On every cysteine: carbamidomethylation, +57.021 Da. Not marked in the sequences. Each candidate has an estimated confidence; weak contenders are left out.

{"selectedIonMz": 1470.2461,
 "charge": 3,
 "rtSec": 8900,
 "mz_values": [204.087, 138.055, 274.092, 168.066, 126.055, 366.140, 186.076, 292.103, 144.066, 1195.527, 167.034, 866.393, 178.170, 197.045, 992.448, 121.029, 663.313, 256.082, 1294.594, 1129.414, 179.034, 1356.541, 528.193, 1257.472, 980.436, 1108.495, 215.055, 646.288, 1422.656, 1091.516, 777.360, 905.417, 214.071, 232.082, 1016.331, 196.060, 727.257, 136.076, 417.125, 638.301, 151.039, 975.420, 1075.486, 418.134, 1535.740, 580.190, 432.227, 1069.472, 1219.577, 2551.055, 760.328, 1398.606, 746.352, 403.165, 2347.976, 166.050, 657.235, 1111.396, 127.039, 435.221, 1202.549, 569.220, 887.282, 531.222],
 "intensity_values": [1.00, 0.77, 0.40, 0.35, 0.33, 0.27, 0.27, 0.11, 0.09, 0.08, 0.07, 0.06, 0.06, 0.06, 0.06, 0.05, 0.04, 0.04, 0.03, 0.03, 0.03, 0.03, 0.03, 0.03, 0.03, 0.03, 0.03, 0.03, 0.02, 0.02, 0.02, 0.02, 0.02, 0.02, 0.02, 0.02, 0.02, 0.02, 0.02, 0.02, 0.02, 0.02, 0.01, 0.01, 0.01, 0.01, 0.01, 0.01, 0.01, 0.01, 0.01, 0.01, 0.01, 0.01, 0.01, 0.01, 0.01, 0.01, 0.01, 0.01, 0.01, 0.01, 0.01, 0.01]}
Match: DEGDYFCELQVSGANPMSSNK carrying about 2061 Da of N-glycan of unsettled composition [fairly high, 90%]
Measured neutral mass: 4407.716 Da
Fragment ions: imm(Y) (136.076), oxonium HexNAc fragment (138.055), oxonium HexNAc fragment (144.066), oxonium HexNAc-2H2O (168.066), oxonium HexNAc-H2O (186.076), oxonium HexNAc (204.087), oxonium HexHexNAc (366.140), CEL internal (403.165), b4+ (417.125), y4+ (435.221), oxonium Hex2HexNAc (528.193), CELQ internal (531.222), b5+ (580.190), y6-NH3+ (646.288), y6+ (663.313), b6+ (727.257), y7-NH3+ (760.328), y7+ (777.360), b7+ (887.282), y9+ (905.417), y10-NH3+ (975.420), y10+ (992.448), b8+ (1016.331), y11+ (1091.516), b9-H2O+ (1111.396), b9+ (1129.414), y12-NH3+ (1202.549), y12+ (1219.577), b10+ (1257.472), b11+ (1356.541), Y0+ (2347.976), Y1+ (2551.055)

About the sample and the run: Experimental condition: organism: Mus musculus; material: brain; treatment: untreated; extract: C18 desalting, MAX then HILIC glycopeptide enrichment. Cleaved with trypsin. Mass spectrometer Orbitrap Fusion Lumos, fragmentation HCD.